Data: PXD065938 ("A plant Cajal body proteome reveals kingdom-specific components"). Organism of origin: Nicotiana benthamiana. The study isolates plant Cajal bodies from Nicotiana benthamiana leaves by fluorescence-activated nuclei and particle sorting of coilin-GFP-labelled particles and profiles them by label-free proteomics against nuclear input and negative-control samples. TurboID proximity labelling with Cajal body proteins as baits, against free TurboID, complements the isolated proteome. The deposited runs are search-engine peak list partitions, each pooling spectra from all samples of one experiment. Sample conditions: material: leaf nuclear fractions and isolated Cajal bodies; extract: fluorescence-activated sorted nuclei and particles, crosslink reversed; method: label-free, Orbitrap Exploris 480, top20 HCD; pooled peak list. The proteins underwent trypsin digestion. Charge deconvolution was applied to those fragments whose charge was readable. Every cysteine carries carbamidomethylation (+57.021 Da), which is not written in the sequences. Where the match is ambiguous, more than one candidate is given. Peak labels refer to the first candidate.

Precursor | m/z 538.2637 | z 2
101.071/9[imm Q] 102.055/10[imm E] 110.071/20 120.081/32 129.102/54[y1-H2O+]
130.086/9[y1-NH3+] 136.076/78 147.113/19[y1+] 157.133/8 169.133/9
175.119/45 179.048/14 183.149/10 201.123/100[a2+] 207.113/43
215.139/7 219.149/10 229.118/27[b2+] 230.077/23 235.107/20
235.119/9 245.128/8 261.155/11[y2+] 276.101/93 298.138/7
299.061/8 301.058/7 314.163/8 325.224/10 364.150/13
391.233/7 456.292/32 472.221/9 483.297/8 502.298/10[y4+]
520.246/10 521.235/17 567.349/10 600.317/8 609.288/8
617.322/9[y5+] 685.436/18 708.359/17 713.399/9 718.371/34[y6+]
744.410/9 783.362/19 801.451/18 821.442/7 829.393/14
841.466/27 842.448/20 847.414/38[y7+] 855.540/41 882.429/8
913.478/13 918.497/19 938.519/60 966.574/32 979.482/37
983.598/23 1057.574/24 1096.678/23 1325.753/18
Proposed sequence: DLETDLQNK (confidence 90%)
Molecular formula: C44H74N12O19
Precursor error: -6.0 ppm
Explained intensity: 24%
Residues the ladder does not order: D1-L2, L6-Q7